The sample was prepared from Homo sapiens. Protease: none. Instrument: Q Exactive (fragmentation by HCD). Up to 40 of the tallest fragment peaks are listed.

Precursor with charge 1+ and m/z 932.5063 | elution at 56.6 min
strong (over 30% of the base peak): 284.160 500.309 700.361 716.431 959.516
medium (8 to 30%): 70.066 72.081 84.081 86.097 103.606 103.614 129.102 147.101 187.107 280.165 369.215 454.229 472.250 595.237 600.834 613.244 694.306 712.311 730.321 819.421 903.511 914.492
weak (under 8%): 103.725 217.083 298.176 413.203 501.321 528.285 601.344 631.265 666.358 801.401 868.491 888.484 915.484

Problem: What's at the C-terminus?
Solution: L/I (leucine or isoleucine).

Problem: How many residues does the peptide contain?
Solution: Length: 8 residues.

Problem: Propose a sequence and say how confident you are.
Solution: SEVRLDTL
Probability: 0.98

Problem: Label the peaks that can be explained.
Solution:
- V immonium, 72.081
- L/I immonium, 86.097
- b2, 217.083
- b4, 472.250
- b6, 700.361
- y6, 716.431
- b7, 801.401
- p-H2O, 914.492
- p-NH3, 915.484

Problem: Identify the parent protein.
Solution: Bridge-like lipid transfer protein family member 2 (BLTP2, Q14667), residues 593 to 600.

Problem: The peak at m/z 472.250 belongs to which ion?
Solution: The ion b4 gives the peak at m/z 472.250; it corresponds to the first 4 residues (SEVR), charge 1+.

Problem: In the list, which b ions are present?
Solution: b2, b4, b6 and b7.

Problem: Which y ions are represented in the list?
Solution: y6.